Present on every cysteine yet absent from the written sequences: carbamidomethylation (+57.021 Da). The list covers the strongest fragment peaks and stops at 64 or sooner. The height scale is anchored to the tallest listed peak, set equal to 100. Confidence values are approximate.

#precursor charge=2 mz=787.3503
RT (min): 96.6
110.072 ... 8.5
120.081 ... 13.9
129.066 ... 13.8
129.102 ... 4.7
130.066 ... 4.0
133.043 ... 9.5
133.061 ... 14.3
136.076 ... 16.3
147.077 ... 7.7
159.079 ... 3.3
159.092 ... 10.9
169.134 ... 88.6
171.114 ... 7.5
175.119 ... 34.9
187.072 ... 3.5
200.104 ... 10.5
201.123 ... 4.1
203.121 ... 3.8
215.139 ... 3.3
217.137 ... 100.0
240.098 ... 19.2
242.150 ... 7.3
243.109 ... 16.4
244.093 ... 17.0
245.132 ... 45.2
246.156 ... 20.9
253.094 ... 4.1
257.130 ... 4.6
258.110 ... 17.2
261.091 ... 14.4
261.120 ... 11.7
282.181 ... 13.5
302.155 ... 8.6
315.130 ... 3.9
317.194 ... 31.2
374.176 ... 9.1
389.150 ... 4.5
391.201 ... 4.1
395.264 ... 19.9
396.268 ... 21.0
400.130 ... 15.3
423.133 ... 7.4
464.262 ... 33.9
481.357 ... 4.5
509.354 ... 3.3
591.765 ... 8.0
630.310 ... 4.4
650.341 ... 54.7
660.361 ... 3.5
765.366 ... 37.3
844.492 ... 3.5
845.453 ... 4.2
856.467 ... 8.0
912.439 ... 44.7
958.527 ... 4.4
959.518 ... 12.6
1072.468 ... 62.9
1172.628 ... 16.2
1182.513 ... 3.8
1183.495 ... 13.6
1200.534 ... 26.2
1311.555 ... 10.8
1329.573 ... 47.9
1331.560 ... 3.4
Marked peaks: 175.119: y1+ +R, 246.156: y2+ +A, 317.194: y3+ +A, 464.262: y4+ +F, 650.341: y5+ +W, 765.366: y6+ +D, 912.439: y7+ +F, 1072.468: y8+ +C, 1200.534: y9+ +Q, 1329.573: y10+ +E, 245.132: b2+ +LM, 374.176: b3+ +E, 1182.513: y9-H2O+, 1183.495: y9-NH3+, 591.765: y9-H2O++, 1311.555: y10-H2O+, 217.137: a2+, 240.098: internal-EQ-H2O, 258.110: internal-EQ, 261.091: internal-ME, 389.150: internal-MEQ, 423.133: internal-CFD, 120.081: Imm-F, 133.043: Imm-C(cam), 159.092: Imm-W
Peptide: LMEQCFDWFAAR
Chance of being right: 99%
Mods: only the fixed ones
Chemical formula: C71H100N18O19S2
Monoisotopic mass: 1572.6854 Da
Precursor mass error: +0.4 ppm
Backbone bonds with an ion: 10 of 11
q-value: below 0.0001
Protein match: ATP phosphoribosyltransferase (Pden_1923, A1B3C3)
Location: 12-23
Precursor neutral mass: 1572.686 Da
Order not shown by the fragments: L1-M2

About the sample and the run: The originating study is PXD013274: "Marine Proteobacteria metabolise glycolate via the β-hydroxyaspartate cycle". Organism: Paracoccus denitrificans PD1222. Conditions of this sample: strain: PD1222; material: cells; time: mid-exponential phase; extract: SDS lysate, tryptic peptides (SP3). Proteins were cut into peptides with trypsin. Acquisition was done on Q Exactive.